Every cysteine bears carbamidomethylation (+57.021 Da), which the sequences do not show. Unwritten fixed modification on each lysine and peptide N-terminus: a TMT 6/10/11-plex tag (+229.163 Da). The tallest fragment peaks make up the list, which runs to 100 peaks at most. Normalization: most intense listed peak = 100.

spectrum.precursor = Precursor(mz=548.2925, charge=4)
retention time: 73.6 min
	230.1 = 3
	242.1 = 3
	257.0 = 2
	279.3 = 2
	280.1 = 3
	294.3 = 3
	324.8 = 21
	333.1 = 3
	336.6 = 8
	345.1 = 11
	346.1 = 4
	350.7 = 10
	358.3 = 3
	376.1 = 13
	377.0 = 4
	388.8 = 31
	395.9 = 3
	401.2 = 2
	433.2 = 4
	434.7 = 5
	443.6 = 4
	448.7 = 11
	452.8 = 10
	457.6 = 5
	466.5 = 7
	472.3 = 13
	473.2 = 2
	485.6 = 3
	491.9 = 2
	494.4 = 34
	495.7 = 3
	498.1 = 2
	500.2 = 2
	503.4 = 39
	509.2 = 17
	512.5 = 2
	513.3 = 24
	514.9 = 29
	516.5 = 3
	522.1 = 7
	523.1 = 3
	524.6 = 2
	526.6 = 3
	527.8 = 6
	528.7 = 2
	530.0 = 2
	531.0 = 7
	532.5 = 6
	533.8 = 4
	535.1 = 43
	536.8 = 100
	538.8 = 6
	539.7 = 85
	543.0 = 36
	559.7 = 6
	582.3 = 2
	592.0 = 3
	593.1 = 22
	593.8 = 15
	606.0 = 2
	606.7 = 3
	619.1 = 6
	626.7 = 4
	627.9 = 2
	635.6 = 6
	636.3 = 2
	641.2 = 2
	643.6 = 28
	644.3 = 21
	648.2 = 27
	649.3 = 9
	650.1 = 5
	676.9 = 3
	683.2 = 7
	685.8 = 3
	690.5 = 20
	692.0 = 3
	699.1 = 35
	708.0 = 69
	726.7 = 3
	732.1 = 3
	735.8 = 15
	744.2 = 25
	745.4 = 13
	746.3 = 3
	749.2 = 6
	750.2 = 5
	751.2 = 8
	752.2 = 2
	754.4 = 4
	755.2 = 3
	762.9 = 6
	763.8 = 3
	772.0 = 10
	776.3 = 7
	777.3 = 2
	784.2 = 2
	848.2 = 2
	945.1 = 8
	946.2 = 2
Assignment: FSALQQTLPAENTDNRR (prob. 98%)
Precursor mass error: +0.8 ppm; Bond coverage: 5 of 16; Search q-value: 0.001; Protein's organism: Mus musculus; Precursor neutral mass: 2189.141 Da; Order taken from the database: F1-A3, Q6-T7, P9-R17
Fragment ions: 324.8: b(4)++, 452.8: y(7)++ or b(6)++, 472.3: y(12)+++, 503.4: b(7)++, 514.9: y(13)+++, 535.1: b(3), 536.8: y(9)++, 593.8: y(10)++, 648.2: b(4), 649.3: b(4) 13C, 708.0: y(12)++, 772.0: y(13)++

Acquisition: The sample was obtained from Mus musculus. Digestion enzyme: trypsin. Fragmentation used: CID. The fragment scans are low resolution (about ±0.5 m/z).